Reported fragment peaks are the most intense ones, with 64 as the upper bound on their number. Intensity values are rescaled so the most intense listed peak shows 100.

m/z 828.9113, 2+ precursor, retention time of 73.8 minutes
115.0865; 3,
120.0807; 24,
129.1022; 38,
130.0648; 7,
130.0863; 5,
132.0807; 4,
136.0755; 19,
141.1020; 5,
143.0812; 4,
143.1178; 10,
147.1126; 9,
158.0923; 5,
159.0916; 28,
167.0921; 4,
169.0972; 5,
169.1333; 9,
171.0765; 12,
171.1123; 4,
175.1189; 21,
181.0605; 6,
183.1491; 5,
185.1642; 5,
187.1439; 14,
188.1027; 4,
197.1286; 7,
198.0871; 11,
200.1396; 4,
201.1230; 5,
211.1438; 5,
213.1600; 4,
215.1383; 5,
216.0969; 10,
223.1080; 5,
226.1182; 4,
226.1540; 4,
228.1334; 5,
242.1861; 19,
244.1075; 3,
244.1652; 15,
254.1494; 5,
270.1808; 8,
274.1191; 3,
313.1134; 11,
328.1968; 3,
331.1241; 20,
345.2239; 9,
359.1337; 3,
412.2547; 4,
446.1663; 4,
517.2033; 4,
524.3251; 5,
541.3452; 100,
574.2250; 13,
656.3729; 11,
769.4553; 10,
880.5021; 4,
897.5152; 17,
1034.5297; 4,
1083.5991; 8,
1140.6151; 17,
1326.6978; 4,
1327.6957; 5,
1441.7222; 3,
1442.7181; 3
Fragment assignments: y1 +R (175.1189), y3 +GL (345.2239), y5 +PV (541.3452), y6 +D (656.3729), y7 +I (769.4553), y8 +Q (897.5152), y9 +W (1083.5991), y10 +G (1140.6151), y11 +W (1326.6978), y12 +D (1441.7222), b2 +[Carbamidomethyl]-AS (216.0969), b3 +D (331.1241), b4 +W (517.2033), b5 +G (574.2250), y1-NH3 (158.0923), y3-NH3 (328.1968), b2-H2O (198.0871), b3-H2O (313.1134), a2 (188.1027), int(GL-CO) (143.1178), int(PV-CO) (169.1333), int(GL) (171.1123), int(PV) (197.1286), int(WG) (244.1075), int(PVG) (254.1494), int(VGL) (270.1808), int(DWG) (359.1337), int(SDWG) (446.1663), imm(W) (159.0916), y11 M+1 (1327.6957), y12 M+1 (1442.7181)
Leading candidate: [Carbamidomethyl]-ASDWGWQIDPVGLR - 75%

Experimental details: Derived from Escherichia coli. Protease for the digest: trypsin. The instrument was Q Exactive, and the fragmentation method was HCD.